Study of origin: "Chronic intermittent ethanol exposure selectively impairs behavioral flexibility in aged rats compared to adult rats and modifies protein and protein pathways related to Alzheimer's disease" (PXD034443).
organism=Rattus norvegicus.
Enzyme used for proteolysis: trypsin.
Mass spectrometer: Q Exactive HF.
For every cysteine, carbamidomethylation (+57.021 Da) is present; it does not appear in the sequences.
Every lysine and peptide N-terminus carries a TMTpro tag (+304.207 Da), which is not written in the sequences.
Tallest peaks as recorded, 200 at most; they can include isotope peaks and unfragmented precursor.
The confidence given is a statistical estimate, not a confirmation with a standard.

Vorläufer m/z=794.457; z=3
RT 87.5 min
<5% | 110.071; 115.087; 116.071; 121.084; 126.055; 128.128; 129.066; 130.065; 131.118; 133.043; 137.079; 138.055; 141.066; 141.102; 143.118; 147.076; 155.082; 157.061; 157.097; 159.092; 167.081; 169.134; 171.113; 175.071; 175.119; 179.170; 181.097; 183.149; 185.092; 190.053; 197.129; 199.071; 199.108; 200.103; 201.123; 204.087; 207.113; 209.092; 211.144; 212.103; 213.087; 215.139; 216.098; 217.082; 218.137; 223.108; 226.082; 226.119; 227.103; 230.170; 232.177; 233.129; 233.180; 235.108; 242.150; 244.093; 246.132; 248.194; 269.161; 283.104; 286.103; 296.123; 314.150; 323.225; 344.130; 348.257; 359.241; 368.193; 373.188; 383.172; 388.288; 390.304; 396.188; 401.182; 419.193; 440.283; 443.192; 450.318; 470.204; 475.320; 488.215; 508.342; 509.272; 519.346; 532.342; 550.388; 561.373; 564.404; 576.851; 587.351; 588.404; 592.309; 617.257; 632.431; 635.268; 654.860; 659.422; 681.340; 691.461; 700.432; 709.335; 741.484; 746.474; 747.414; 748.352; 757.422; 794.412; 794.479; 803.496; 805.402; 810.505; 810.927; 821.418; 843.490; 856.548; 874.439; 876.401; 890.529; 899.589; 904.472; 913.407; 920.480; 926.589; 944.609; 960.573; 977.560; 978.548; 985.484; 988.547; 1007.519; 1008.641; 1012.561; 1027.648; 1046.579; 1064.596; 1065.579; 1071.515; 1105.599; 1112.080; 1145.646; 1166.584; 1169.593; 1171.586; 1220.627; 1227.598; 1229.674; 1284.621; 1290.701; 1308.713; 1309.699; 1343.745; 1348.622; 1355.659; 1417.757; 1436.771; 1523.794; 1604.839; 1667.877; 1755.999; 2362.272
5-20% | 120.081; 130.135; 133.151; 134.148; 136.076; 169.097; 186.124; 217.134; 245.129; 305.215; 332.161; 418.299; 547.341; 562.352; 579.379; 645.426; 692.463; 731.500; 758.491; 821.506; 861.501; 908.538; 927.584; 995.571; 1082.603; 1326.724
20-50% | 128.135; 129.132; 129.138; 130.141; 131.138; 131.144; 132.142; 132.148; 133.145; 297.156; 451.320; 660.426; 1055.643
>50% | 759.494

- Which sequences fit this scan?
  LELVPAQPFSSSELQK
Estimated confidence: 0.99

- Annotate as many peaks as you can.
  451.32: y1
579.38: y2
692.46: y3
821.51: y4
908.54: y5
995.57: y6
1082.60: y7
1229.67: y8
1326.72: y9
418.30: b1
547.34: b2
660.43: b3
759.49: b4
856.55: b5
927.58: b6
1055.64: b7
561.37: y2-H2O
562.35: y2-NH3
803.50: y4-H2O
890.53: y5-H2O
977.56: y6-H2O
978.55: y6-NH3
1064.60: y7-H2O
1065.58: y7-NH3
1308.71: y9-H2O
1309.70: y9-NH3
654.86: y9-H2O(2+)
1436.77: y10-H2O
741.48: b4-H2O
390.30: a1
519.35: a2
632.43: a3
731.50: a4
899.59: a6
1027.65: a7
141.10: internal PA-CO
147.08: internal SS-CO
157.06: internal SS-H2O
169.10: internal PA
169.13: internal VP-CO
175.07: internal SS
197.13: internal VP
199.07: internal SE-H2O
200.10: internal AQ
207.11: internal FS-CO
217.08: internal SE
217.13: internal PF-CO
226.12: internal QP
235.11: internal FS
242.15: internal LQ
245.13: internal PF
297.16: internal PAQ
314.15: internal PFS-H2O
332.16: internal PFS
373.19: internal QPF
419.19: internal PFSS
635.27: internal PFSSSE
120.08: Imm-F
305.22: cleaved tag
128.13: reporter
128.14: reporter
129.13: reporter
129.14: reporter
130.14: reporter
130.14: reporter
131.14: reporter
131.14: reporter
132.14: reporter
132.15: reporter
133.15: reporter
133.15: reporter
134.15: reporter
121.08: Imm-F iso1
218.14: internal PF-CO iso1
246.13: internal PF iso1
Probably co-isolated: NLIPMDPNGLSDPYVK [z=3] - b2 532.34, y2 550.39, b3 645.43, y4 810.51, b6 988.55, y6 1012.56